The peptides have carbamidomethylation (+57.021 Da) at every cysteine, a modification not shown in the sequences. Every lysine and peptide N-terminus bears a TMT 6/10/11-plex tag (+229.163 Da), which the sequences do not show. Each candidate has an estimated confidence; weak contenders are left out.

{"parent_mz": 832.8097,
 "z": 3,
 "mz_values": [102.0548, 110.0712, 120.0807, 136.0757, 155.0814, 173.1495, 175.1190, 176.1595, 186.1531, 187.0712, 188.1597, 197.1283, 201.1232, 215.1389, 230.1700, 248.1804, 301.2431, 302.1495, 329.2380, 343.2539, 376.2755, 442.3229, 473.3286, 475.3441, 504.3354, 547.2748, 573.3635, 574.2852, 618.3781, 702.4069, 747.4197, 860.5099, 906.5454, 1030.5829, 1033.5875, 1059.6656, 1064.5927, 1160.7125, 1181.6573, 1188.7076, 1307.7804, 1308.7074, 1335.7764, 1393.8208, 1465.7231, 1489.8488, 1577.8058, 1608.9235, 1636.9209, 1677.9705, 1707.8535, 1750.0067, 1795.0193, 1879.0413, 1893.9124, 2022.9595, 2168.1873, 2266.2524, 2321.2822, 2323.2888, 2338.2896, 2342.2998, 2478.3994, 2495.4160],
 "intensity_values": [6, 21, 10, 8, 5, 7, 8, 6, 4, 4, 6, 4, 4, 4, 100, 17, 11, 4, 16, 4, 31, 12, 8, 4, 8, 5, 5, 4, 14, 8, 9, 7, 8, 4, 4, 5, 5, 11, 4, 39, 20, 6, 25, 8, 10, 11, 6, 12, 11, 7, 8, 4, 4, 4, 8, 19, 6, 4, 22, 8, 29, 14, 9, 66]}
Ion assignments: 376.2755 [y1+ +K], 504.3354 [y2+ +Q], 618.3781 [y3+ +N], 747.4197 [y4+ +E], 860.5099 [y5+ +L], 1064.5927 [y7+ +GF], 1308.7074 [y9+ +FP], 1795.0193 [y11+ +KE], 2168.1873 [y14+ +LME], 329.2380 [b1+ +V], 442.3229 [b2+ +L], 573.3635 [b3+ +M], 702.4069 [b4+ +E], 1059.6656 [b5+ +K], 1188.7076 [b6+ +E], 1335.7764 [b7+ +F], 1489.8488 [b9+ +PG], 1636.9209 [b10+ +F], 1750.0067 [b11+ +L], 1879.0413 [b12+ +E], 301.2431 [a1+], 1160.7125 [a6+], 1307.7804 [a7+], 1608.9235 [a10+], 302.1495 [int(FPG)], 102.0548 [E immonium], 120.0807 [F immonium], 230.1700 [cleaved tag]
Putative peptide: VLMEKEFPGFLENQK
Probability: 0.99
Modified residues: only the fixed ones
Calculated mass: 2495.4067 Da
Precursor error: +0.2 ppm
Share of listed intensity explained: 53%
Protein match: Protein S100-A10 (S100A10, P60903)
Taxon: Homo sapiens
Neutral mass: 2495.407 Da
Order not fixed by the main ion series: none

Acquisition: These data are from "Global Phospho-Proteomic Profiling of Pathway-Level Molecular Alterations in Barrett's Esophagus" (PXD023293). organism=Homo sapiens. Conditions of this sample: material: esophageal biopsy; multiplexed: Barrett's esophagus, paired adjacent normal and non-Barrett's control biopsies. Proteins were proteolysed with trypsin. MS instrument: Q Exactive HF-X. The peak lists were processed by MaxQuant, which moves fragments of known charge to their 1+ m/z.